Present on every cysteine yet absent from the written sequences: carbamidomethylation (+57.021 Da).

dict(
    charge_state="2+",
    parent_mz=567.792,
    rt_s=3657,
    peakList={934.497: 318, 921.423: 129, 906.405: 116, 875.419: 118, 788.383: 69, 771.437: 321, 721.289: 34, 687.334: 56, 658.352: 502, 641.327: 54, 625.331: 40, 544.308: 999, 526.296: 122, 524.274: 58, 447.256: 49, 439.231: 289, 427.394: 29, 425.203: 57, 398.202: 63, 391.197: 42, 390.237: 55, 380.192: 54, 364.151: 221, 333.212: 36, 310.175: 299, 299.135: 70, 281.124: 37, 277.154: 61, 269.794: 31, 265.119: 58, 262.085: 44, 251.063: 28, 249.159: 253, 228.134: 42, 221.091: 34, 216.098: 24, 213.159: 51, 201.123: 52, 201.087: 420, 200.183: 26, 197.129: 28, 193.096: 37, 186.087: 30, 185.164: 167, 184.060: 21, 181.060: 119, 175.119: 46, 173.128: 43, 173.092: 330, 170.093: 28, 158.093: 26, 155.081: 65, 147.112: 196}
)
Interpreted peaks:
y(1) 147.112
internal-PG 155.081
a(2) 173.092
b(2) 201.087
internal-LN 228.134
internal-YL-CO 249.159
internal-YL 277.154
internal-PGGS 299.135
y(3) 333.212
b(3) 364.151
y(4) 390.237
internal-YLN 391.197
internal-PGGSV 398.202
y(5) 447.256
y(6)-H2O 526.296
y(6) 544.308
y(7)-NH3 641.327
y(7) 658.352
y(8) 771.437
y(9) 934.497
Possible sequences:
1. AEYLNPGGSVK (0.99)
Chemical formula: C50H79N13O17
Theoretical neutral mass: 1133.5717 Da
Share of listed intensity explained: 65%
Backbone bonds with an ion: 8 of 10
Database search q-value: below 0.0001
Source protein: CysM protein (cysM, Q6MM94)
Measured neutral mass: 1133.569 Da
Stretches of unproven order: A1-E2, S9-V10
Another precursor seems to contribute: NM[+15.9949]STYVDYK [z=2] - b(2) 262.085, y(2) 310.175, y(3) 425.203, y(4) 524.274, y(5) 687.334, y(6) 788.383, y(7) 875.419

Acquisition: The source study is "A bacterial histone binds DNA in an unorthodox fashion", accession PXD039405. Sample details: organism: Bdellovibrio bacteriovorus; material: cells; extract: whole cell extract; method: Q Exactive, HCD, 120 min gradient. For digestion, trypsin was used. Method used for fragmentation: HCD.